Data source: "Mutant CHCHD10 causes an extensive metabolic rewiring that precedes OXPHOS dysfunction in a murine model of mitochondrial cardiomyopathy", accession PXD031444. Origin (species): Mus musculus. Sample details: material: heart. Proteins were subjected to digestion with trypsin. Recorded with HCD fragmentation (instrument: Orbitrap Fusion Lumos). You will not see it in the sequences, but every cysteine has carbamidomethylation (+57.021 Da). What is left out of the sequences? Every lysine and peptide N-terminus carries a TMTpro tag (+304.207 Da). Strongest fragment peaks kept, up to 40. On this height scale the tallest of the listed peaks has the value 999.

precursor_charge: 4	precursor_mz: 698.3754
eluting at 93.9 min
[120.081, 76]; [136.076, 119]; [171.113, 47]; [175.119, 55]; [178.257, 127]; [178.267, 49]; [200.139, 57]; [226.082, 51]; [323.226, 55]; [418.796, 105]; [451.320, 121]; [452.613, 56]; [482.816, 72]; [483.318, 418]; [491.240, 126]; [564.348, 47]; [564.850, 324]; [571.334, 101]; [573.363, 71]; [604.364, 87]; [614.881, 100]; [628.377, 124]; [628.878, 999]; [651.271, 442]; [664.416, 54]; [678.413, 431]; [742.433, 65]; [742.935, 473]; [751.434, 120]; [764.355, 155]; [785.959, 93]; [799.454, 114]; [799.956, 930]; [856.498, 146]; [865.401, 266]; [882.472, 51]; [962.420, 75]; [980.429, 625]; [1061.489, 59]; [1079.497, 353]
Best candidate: VKEYQVENIVDTLCANMR, probability 0.99
Mods: only the fixed ones; Precursor error: +0.9 ppm; From protein: Cullin-associated NEDD8-dissociated protein 2 (Cand2, Q6ZQ73); Residues: 79-96; Organism: Mus musculus; Observed mass: 2789.472 Da
Assignments: 175.119 y1 +R, 491.240 y4 +ANM, 651.271 y5 +C, 764.355 y6 +L, 865.401 y7 +T, 980.429 y8 +D, 1079.497 y9 +V, 418.796 b2 2+ +VK, 483.318 b3 2+ +E, 564.850 b4 2+ +Y, 628.878 b5 2+ +Q, 678.413 b6 2+ +V, 742.935 b7 2+ +E, 799.956 b8 2+ +N, 856.498 b9 2+ +I, 962.420 y8-H2O, 1061.489 y9-H2O, 136.076 imm. Y